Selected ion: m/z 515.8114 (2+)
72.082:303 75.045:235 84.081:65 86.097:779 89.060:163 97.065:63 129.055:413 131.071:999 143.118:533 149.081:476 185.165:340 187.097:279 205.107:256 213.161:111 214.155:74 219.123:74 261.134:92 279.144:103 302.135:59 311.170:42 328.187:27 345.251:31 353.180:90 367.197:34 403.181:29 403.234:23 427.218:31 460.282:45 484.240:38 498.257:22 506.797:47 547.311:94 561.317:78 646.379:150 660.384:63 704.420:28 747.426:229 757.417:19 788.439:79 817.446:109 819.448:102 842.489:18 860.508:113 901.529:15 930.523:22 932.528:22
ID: GILTVSDVVK
Confidence in the match: near certain, 99%
Other contenders: none
Mods: none
Calculated monoisotopic mass: 1029.6070 Da
Mass error: +1.2 ppm
Share of listed intensity explained: 35%
Bond coverage: 6 of 9
Observed mass: 1029.608 Da
Order not shown by the fragments: G1-I2, V8-K10
Fragment matches:
y3	345.25
y4	460.28
y5	547.31
y6	646.38
y7	747.43
y8	860.51
a2	143.12
internal-VSD	302.14
internal-TVSD	403.18
imm. V	72.08
imm. K-NH3	84.08
imm. L/I	86.10
Probably co-isolated: VLDELTLTK, charge 2, m/z 516.30; its peaks: b2 213.16, b3 328.19, y6 704.42, y7 819.45, y8 932.53

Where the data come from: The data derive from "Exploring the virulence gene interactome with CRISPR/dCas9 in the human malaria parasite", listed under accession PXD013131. The biological source of the sample is Plasmodium falciparum 3D7. The study identifies proteins associated with var virulence gene regulatory elements in Plasmodium falciparum by targeting a tagged, catalytically inactive Cas9 to var promoters or introns, cross-linking, and immunoprecipitating chromatin for label-free proteomics. A non-targeted dCas9 strain served as background control, with replicate immunoprecipitations per strain. Peptides were produced with trypsin as the protease. MS instrument: Q Exactive HF-X | fragmentation: HCD.